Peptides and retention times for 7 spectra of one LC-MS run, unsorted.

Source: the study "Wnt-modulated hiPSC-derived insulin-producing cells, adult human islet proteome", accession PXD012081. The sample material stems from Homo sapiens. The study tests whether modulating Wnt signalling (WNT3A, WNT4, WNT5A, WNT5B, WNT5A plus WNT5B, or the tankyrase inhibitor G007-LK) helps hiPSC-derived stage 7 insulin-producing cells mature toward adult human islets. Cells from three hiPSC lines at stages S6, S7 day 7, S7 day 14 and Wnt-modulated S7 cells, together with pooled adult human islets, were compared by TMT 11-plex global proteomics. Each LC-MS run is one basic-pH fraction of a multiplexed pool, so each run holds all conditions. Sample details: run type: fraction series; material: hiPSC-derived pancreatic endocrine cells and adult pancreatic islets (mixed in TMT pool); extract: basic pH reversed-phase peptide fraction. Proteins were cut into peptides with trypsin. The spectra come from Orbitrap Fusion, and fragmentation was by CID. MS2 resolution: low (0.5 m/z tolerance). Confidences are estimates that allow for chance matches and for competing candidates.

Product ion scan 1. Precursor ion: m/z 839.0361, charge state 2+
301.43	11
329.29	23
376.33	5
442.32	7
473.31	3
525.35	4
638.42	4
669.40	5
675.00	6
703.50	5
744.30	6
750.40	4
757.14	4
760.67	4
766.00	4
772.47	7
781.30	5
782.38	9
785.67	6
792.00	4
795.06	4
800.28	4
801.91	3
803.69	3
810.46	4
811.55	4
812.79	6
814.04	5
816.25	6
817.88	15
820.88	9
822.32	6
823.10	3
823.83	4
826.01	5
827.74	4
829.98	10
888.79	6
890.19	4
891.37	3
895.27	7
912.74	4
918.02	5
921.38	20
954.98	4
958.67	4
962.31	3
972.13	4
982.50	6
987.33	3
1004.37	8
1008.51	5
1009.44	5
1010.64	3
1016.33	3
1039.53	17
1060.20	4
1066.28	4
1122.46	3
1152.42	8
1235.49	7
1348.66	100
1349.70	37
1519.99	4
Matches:
- (+229.16)-VPVLGSLLNLPGIR, near certain, 99%
Peak identities: [(1348.66, "y13"), (1349.70, "y13 13C"), (329.29, "b1"), (1039.53, "y10"), (301.43, "a1"), (829.98, "precursor-H2O^2+"), (782.38, "b6 or y7"), (1152.42, "y11"), (1235.49, "b10"), (442.32, "y4"), (675.00, "y13^2+"), (982.50, "y9"), (669.40, "y6"), (1008.51, "b8"), (638.42, "b4"), (525.35, "b3"), (1122.46, "b9")]
Recorded at 146.2 min

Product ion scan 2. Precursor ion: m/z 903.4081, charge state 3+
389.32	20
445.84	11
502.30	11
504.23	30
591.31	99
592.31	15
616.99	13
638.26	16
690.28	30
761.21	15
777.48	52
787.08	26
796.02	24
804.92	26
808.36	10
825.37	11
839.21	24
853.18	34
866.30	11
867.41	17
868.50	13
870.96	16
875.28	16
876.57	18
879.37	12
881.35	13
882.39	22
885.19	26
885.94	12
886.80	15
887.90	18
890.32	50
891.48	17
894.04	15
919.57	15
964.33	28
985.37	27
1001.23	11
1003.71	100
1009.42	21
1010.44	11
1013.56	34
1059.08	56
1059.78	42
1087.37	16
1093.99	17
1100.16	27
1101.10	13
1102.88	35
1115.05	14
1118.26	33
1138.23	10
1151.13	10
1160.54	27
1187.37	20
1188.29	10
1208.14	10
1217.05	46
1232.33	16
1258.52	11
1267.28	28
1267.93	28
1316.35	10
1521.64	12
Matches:
- (+229.16)-DGEM(+15.99)VLLDGGC(+57.02)ESSC(+57.02)YVSDITR, near certain, 99%
Peak identities: [(1003.71, "b7"), (591.31, "y5"), (1059.08, "b17^2+"), (777.48, "b5"), (890.32, "b6"), (1217.05, "b20^2+"), (1102.88, "b18^2+"), (1013.56, "y8"), (853.18, "y15^2+ or y7"), (1118.26, "b8"), (690.28, "y6"), (504.23, "y4"), (1267.93, "b21^2+"), (985.37, "b7-H2O"), (1160.54, "b19^2+"), (804.92, "b13^2+"), (796.02, "y14^2+ or b13-H2O^2+"), (389.32, "y3"), (1187.37, "y10"), (891.48, "b6 13C"), (1093.99, "b18-H2O^2+"), (761.21, "b12^2+"), (919.57, "b15-H2O^2+"), (592.31, "y5 13C"), (1521.64, "b12"), (1258.52, "b21-H2O^2+"), (1188.29, "y10 13C"), (1316.35, "y11"), (1208.14, "b20-H2O^2+")]
Recorded at 138.4 min

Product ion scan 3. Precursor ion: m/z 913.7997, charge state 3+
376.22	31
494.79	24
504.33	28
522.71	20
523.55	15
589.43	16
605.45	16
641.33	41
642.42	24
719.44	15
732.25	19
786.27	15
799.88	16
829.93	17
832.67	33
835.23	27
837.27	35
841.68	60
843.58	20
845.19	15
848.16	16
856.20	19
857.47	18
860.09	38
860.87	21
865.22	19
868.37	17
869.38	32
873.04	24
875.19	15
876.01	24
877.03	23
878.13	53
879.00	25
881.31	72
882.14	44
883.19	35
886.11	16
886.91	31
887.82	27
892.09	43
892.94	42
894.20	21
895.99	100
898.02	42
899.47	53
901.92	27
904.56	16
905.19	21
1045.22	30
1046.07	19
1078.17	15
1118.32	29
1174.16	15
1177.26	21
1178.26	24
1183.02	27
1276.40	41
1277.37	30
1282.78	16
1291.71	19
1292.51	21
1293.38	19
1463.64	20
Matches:
- (+229.16)-TLTSSQAC(+57.02)VVC(+57.02)EEGFSLHQK(+229.16), near certain, 99%
Peak identities: [(841.68, "y5"), (641.33, "y3"), (376.22, "y1"), (504.33, "y2"), (1183.02, "b19^2+"), (494.79, "y6^2+"), (1463.64, "y10"), (732.25, "y10^2+ or y17^3+"), (848.16, "b13^2+"), (719.44, "b5")]
Recorded at 120.7 min

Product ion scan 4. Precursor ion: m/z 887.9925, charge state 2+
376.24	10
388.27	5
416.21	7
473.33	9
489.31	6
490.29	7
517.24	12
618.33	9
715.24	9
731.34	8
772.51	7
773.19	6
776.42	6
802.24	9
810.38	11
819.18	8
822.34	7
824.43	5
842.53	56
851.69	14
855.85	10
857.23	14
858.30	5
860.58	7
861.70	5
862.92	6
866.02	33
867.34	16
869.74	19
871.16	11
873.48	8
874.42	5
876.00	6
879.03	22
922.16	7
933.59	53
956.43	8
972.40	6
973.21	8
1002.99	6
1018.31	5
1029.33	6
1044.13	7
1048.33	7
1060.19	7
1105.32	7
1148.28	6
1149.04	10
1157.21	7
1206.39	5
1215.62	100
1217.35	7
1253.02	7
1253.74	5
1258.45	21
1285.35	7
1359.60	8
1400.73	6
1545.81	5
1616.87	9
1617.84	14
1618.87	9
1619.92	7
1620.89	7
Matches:
- (+229.16)-GETPLDMALQNK(+229.16), near certain, 99%
Peak identities: [(842.53, "b6"), (933.59, "y6"), (879.03, "precursor-H2O^2+"), (1258.45, "y9"), (517.24, "b3"), (376.24, "y1"), (802.24, "y5"), (473.33, "y2-NH3"), (618.33, "y3"), (973.21, "b7"), (1359.60, "y10"), (731.34, "y4"), (416.21, "b2"), (490.29, "y2"), (489.31, "a3"), (388.27, "a2"), (824.43, "b6-H2O")]
Recorded at 134.1 min

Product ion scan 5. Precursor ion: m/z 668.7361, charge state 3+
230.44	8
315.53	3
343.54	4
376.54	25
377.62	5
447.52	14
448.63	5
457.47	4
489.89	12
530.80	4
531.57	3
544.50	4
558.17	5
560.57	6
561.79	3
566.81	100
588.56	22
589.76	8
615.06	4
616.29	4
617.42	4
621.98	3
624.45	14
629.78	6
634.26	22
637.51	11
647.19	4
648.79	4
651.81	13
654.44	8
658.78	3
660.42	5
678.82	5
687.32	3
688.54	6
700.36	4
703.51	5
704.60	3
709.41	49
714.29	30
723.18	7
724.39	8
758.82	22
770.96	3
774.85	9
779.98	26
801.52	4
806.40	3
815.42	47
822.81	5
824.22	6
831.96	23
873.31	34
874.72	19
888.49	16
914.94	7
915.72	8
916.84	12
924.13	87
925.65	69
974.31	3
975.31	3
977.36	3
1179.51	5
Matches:
- (+229.16)-LNTAEDAK(+229.16)DVIK(+229.16), near certain, 99%
Peak identities: [(566.81, "y6^2+"), (815.42, "b11^2+"), (873.31, "b6"), (376.54, "y1"), (831.96, "y11^2+"), (758.82, "b10^2+"), (588.56, "y3"), (651.81, "b8^2+"), (774.85, "y10^2+"), (724.39, "y9^2+"), (688.54, "y8^2+"), (377.62, "y1 13C"), (703.51, "y4"), (343.54, "b1"), (457.47, "b2"), (704.60, "y4 13C")]
Recorded at 106.1 min

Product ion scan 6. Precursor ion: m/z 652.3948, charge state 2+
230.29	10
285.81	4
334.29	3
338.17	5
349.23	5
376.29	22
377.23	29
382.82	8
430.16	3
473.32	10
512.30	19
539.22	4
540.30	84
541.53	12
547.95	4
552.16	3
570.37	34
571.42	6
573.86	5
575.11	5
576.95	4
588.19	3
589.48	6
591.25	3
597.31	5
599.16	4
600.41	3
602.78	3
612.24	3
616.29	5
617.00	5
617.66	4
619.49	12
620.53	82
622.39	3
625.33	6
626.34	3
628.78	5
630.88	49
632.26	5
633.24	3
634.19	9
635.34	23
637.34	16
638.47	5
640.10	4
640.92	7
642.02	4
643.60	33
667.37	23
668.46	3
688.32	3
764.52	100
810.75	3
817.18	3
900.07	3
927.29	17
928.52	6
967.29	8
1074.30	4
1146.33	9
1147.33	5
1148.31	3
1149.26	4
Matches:
- (+229.16)-FYPPPPK(+229.16), near certain, 99%
Peak identities: [(764.52, "y5"), (540.30, "b2"), (570.37, "y3"), (643.60, "precursor-H2O^2+"), (377.23, "b1"), (667.37, "y4"), (376.29, "y1"), (512.30, "a2"), (637.34, "b3"), (473.32, "y2"), (382.82, "y5^2+"), (928.52, "b6"), (571.42, "y3 13C"), (349.23, "a1"), (638.47, "b3 13C"), (668.46, "y4 13C"), (334.29, "y4^2+")]
Recorded at 86.5 min

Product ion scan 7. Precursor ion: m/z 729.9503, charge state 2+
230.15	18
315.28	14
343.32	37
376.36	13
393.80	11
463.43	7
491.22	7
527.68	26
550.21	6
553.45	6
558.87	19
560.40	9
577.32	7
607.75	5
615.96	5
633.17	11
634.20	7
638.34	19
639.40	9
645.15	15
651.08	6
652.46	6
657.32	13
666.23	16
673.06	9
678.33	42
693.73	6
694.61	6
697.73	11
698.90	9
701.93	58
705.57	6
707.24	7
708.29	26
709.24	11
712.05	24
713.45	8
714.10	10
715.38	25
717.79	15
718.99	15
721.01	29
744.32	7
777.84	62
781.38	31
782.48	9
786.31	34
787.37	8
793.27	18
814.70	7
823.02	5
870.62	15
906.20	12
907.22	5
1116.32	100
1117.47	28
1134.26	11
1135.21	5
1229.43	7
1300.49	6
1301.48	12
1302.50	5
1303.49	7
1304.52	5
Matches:
- (+229.16)-LPLLDTNSK(+229.16), near certain, 99%
Peak identities: [(1116.32, "y8"), (678.33, "y4"), (343.32, "b1"), (781.38, "b5"), (721.01, "precursor-H2O^2+"), (1117.47, "y8 13C"), (638.34, "a4"), (558.87, "y8^2+"), (793.27, "y5"), (666.23, "b4"), (315.28, "a1"), (376.36, "y1"), (906.20, "y6"), (782.48, "b5 13C"), (463.43, "y2"), (577.32, "y3"), (553.45, "b3"), (907.22, "y6 13C")]
Recorded at 135.4 min